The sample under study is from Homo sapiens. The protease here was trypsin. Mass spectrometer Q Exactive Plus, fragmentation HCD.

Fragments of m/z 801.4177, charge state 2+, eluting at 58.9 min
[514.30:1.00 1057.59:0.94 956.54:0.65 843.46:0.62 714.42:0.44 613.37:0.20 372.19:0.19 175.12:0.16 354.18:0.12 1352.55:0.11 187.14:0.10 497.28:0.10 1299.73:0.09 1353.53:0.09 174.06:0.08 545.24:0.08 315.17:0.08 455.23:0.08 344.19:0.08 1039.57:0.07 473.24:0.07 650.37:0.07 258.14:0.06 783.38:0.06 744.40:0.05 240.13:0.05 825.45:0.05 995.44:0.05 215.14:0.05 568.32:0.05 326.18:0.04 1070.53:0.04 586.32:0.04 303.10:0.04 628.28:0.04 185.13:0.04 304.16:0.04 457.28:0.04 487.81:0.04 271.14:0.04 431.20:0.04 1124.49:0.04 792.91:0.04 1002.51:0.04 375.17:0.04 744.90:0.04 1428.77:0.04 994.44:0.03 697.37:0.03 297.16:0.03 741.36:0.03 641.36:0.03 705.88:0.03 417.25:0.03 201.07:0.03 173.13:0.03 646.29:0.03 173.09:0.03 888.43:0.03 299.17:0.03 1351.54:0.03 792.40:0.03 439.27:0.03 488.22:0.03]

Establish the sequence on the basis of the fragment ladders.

Given a precursor m/z of 801.4177 and a charge of 2+, the neutral mass equals 1600.821 Da.

y ladder, read from the C-terminal end, beginning with water plus a proton (19.018):
y1 175.12: +156.10 = R
y2 304.16: +129.04 = E
y3 417.25: +113.09 = L/I
y4 514.30: +97.05 = P
y5 613.37: +99.07 = V
y6 714.42: +101.05 = T
y7 843.46: +129.04 = E
y8 956.54: +113.08 = L/I
y9 1057.59: +101.05 = T
y? 1299.73: +242.14 = tentatively E + L/I, or K + N, order unknown
y? 1428.77: +129.04 = E
Taking the last y ion from MH+ leaves 173.06 = M with the terminal +42.01

Start at 1.007 (a proton) and follow the b series from the N-terminus:
b1 174.06: +173.05 = M with the terminal +42.01
b2 303.10: +129.04 = E
b? 545.24: +242.14 = tentatively E + L/I, or K + N, order unknown
b? 646.29: +101.05 = T

These steps get as far as [+42.0106]-ME[242.14]TLETVPLER, leaving the gaps open. Leu and Ile weigh the same, so both are written L.

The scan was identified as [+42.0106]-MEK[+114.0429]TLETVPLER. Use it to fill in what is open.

242.14 = K[+114.0429] (calculated 242.138)
Whole peptide: calculated 1600.813 Da, measured 1600.821.

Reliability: 99%
Annotation:
174.06,b1
175.12,y1
187.14,TL-CO internal
215.14,TL internal
303.10,b2
304.16,y2
326.18,K[+114.0429]T-H2O internal
344.19,K[+114.0429]T internal
354.18,EK[+114.0429]-H2O internal
372.19,EK[+114.0429] internal
417.25,y3
439.27,K[+114.0429]TL-H2O internal
455.23,EK[+114.0429]T-H2O internal
457.28,K[+114.0429]TL internal
473.24,EK[+114.0429]T internal
497.28,y4-NH3
514.30,y4
545.24,b3
586.32,EK[+114.0429]TL internal
613.37,y5
628.28,b4-H2O
641.36,y10-H2O++
646.29,b4
650.37,y10++
705.88,y11-H2O++
714.42,y6
741.36,b5-H2O
792.40,p-H2O++
792.91,p-H2O++ M+1
825.45,y7-H2O
843.46,y7
956.54,y8
1057.59,y9
1070.53,b8-H2O
1299.73,y10
1428.77,y11